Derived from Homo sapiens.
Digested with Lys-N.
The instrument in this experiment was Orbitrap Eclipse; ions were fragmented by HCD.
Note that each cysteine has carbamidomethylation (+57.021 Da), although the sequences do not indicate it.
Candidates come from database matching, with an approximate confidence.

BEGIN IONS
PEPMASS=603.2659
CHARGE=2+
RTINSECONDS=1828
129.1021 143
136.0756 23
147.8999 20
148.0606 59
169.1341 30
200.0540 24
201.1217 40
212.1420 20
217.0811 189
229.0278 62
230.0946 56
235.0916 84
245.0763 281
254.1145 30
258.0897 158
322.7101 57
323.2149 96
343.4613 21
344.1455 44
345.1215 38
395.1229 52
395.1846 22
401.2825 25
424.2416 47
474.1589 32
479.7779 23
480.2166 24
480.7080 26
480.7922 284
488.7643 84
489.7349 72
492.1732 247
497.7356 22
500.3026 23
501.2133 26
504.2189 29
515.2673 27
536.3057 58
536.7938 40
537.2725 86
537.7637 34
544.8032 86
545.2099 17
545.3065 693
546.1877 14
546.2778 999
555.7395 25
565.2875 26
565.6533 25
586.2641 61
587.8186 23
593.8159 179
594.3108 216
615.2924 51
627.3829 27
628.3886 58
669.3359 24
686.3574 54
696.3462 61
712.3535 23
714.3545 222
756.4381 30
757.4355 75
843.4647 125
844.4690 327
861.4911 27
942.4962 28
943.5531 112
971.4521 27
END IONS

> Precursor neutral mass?
Computed: 1204.517 Da. Method: (m/z − 1.00728) × 2.

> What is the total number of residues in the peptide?
The peptide is 10 residues long.

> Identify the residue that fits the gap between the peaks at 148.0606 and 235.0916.
Observed 87.0310, residue mass 87.0320, matched to serine (S).

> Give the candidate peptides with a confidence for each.
KHDSFVPCSE
Confidence: 99%

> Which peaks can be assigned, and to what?
148.0606 y1 | 235.0916 y2 | 395.1229 y3 | 492.1732 y4 | 615.2924 b5 | 714.3545 b6 | 971.4521 b8 | 217.0811 y2-H2O | 474.1589 y4-H2O | 696.3462 b6-H2O | 686.3574 a6

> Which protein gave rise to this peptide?
ARF GTPase-activating protein GIT1 (GIT1, Q9Y2X7), residues 667 to 676.

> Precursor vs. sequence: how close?
We calculate m/z 603.2664, so the error is -0.9 ppm.

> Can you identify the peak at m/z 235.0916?
Assignment for m/z 235.0916: y2, i.e. the last 2 residues (SE), charge 1+.

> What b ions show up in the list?
b5, b6 and b8.